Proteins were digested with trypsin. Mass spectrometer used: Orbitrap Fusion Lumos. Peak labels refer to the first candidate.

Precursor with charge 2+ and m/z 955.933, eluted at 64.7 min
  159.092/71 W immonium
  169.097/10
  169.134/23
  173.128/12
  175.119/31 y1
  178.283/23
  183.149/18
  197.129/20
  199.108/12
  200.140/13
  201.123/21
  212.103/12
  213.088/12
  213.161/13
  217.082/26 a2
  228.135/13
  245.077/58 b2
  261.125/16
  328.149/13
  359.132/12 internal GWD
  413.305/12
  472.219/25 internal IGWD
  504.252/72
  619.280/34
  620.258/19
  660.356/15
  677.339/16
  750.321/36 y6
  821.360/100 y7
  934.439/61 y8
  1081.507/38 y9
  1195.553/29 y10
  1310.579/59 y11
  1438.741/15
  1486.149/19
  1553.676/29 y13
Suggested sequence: DEIGWDNFLAM(ox)DANQR - 90%
Modifications: oxidation on M11
Elemental formula: C81H119N23O29S
Matched intensity: 57%
Backbone bonds with an ion: 9 of 15
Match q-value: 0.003